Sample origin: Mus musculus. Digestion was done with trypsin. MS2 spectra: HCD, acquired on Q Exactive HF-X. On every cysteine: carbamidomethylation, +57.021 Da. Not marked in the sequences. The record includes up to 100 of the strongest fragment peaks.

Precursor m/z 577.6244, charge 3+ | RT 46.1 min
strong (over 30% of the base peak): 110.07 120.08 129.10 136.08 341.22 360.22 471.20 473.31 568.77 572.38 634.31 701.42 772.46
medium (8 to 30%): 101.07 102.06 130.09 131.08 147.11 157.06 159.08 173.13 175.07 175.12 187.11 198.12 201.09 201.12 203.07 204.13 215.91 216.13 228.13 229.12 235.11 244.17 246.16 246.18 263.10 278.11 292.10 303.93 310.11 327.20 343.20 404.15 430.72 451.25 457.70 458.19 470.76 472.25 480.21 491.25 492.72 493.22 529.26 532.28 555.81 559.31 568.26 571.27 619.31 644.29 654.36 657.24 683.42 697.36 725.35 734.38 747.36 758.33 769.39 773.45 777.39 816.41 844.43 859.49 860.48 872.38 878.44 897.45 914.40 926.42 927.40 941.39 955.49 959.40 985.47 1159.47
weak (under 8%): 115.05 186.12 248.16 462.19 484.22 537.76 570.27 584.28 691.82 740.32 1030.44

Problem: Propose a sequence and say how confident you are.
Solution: KSPSEN[Deamidated]GGNSAEVLNVK [98%]

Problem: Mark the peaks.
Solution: {"147.11": "y1", "246.18": "y2", "360.22": "y3", "473.31": "y4", "572.38": "y5", "701.42": "y6", "772.46": "y7", "859.49": "y8", "216.13": "b2", "529.26": "b5", "644.29": "b6", "758.33": "b8", "872.38": "b9", "959.40": "b10", "480.21": "b10^2", "1030.44": "b11", "129.10": "y1-18", "130.09": "y1-17", "343.20": "y3-17", "683.42": "y6-18", "198.12": "b2-18", "740.32": "b8-18", "941.39": "b10-18", "471.20": "b10-18^2", "327.20": "int(VLN)", "102.06": "Imm-E"}

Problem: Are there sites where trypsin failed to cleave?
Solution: It contains 1, located after K1.

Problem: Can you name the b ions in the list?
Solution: b2, b5, b6, b8, b9, b10 and b11.

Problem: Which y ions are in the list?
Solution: y1, y2, y3, y4, y5, y6, y7 and y8.